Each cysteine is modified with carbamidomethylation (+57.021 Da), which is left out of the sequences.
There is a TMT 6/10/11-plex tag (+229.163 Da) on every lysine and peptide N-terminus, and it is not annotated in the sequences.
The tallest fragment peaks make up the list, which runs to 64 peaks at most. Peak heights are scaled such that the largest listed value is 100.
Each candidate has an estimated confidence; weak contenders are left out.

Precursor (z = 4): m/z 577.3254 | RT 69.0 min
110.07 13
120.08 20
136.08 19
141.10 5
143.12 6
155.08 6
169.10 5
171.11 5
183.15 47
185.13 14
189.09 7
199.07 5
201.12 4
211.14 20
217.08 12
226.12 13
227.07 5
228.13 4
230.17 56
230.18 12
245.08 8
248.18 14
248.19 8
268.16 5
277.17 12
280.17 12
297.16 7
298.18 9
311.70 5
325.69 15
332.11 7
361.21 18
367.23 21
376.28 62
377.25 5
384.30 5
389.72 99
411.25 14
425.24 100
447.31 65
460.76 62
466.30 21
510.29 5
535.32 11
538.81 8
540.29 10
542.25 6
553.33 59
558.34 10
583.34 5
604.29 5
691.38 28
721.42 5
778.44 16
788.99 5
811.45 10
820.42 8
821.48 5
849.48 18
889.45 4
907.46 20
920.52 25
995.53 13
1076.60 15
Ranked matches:
1. HVSPAGAAVGIPLSEDEAK, very high, 99%
Elemental formula: C96[13C]8H170N24[15N]2O32; Calculated mass: 2305.2684 Da; Neutral mass: 2305.272 Da; Order taken from the database: I11-L13, D16-E17
Assigned peaks: y1 at 376.28 | y2 at 447.31 | y4 at 691.38 | y5 at 820.42 | y6 at 907.46 | b1 at 367.23 | b2 at 466.30 | b3 at 553.33 | b3^2 at 277.17 | b4^2 at 325.69 | b5 at 721.42 | b5^2 at 361.21 | b6 at 778.44 | b6^2 at 389.72 | b7 at 849.48 | b7^2 at 425.24 | b8 at 920.52 | b8^2 at 460.76 | b9^2 at 510.29 | b10 at 1076.60 | b10^2 at 538.81 | y3-H2O at 558.34 | y3-NH3^2 at 280.17 | y6-H2O at 889.45 | b3-H2O at 535.32 | b3-H2O^2 at 268.16 | a7 at 821.48 | internal-PA-CO at 141.10 | internal-AV-CO at 143.12 | internal-PA at 169.10 | internal-AV at 171.11 | internal-IP-CO at 183.15 | internal-SE-CO at 189.09 | internal-SE-H2O at 199.07 | internal-LS at 201.12 | internal-IP at 211.14 | internal-SE at 217.08 | internal-PAG at 226.12 | internal-ED-H2O at 227.07 | internal-AVG at 228.13 | internal-ED at 245.08 | internal-PAGA at 297.16 | internal-PLS at 298.18 | internal-SED at 332.11 | internal-PLSED at 542.25 | H immonium at 110.07 | whole tag at 230.17

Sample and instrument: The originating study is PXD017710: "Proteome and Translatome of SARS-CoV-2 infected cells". The sample under study is from Homo sapiens. Experimental condition: run type: fraction series; material: cells; fraction: 5. Proteolysis was carried out with trypsin. Run on Q Exactive HF, fragmented with HCD.